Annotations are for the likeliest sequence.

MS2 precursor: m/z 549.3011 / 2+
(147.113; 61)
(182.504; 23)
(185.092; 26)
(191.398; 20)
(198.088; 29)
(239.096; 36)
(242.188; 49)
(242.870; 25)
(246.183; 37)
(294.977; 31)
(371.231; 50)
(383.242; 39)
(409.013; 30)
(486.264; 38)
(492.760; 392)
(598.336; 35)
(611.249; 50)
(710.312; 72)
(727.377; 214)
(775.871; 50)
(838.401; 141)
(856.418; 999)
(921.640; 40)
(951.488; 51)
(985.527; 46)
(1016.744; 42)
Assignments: 147.113 y1 | 242.188 b2 | 246.183 y2 | 371.231 b3 | 383.242 y3 | 492.760 y8^2+ | 598.336 y5 | 727.377 y6 | 838.401 y7-H2O | 856.418 y7 | 951.488 b8
Top candidate: IKEEQSHVK [99%]
Modified residues: none
Formula: C47H80N14O16
Monoisotopic mass: 1096.5877 Da
Mass error: -0.0 ppm
Matched intensity: 79%
Cleavages seen: 7 of 8
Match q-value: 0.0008
Measured neutral mass: 1096.588 Da
Order not fixed by the main ion series: Q5-S6

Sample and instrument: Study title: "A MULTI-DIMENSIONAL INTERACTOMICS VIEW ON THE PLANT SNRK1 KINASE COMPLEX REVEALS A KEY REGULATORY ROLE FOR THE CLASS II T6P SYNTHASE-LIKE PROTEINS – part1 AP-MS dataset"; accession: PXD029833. Taxonomy: Arabidopsis thaliana. Proteins were digested with trypsin.